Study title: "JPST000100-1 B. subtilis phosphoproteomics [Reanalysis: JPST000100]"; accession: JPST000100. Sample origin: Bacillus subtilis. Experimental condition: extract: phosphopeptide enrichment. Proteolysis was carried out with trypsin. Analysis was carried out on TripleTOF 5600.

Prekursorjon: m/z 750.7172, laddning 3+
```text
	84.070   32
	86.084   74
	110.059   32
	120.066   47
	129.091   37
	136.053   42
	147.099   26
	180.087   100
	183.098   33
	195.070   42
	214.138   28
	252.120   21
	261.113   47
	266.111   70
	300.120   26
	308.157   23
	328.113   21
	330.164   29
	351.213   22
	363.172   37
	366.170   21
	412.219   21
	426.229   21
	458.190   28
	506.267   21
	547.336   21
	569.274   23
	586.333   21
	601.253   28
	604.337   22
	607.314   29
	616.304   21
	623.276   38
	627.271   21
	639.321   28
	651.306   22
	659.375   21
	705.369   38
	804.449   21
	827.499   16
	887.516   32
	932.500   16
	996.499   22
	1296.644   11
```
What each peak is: {"569.274": "y10-H2O(2+)", "604.337": "y5", "639.321": "b6", "705.369": "y6", "804.449": "y7", "996.499": "b9"}
Sequence: IM[Oxidation]IAGHLDEVGFM[Oxidation]VTQITDK
Conf.: 90%
Mods: oxidation on M2 and oxidation on M13 | Mass error: +10.0 ppm | Explained intensity: 11% | Backbone bonds with an ion: 5 of 19 | Protein match: Putative aminopeptidase YsdC (ysdC, P94521) | Location: 63-82 | Taxon: Bacillus subtilis | Observed mass: 2249.130 Da | Residues the ladder does not order: I1-H6, L7-E9, V10-M13, Q16-K20